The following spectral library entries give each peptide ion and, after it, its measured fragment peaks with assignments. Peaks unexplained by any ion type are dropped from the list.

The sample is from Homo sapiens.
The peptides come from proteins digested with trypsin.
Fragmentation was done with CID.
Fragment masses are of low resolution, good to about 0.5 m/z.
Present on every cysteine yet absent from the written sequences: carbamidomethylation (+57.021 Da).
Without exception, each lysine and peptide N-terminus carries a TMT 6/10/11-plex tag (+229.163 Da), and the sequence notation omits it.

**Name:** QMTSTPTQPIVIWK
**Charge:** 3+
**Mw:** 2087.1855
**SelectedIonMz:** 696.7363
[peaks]
(376.29,59) = y1
(377.19,8) = y1 iso1
(489.03,8) = b2 or b7++
(493.03,36) = y6++
(543.91,15) = b8-H2O++
(552.72,6) = b8++
(556.72,5) = y7++
(562.22,100) = y2
(563.14,20) = y2 iso1
(590.21,6) = b3
(601.17,15) = b9++
(655.98,9) = y9++
(657.89,36) = b10++
(659.20,5) = b4-H2O
(675.30,70) = y3
(707.57,57) = b11++
(760.37,7) = b5-H2O
(763.71,57) = b12++
(774.35,27) = y4
(775.50,6) = y4 iso1
(778.30,35) = b5
(779.23,8) = b5 iso1
(857.01,39) = b13++
(984.54,17) = y6
(985.60,7) = y6 iso1
(1104.52,41) = b8
(1105.65,8) = b8 iso1
$$$$
Confidence: secure, 99%

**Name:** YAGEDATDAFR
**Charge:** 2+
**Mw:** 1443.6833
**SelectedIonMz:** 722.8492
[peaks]
(376.29,10) = y3-NH3
(393.27,78) = y3 or b1
(464.28,16) = b2
(680.40,88) = y6
(713.99,57) = precursor-H2O++
(765.35,93) = b5
(836.30,8) = b6
(1052.53,100) = y10
(1123.53,15) = b9
(1270.67,23) = b10
$$$$
Confidence: secure, 99%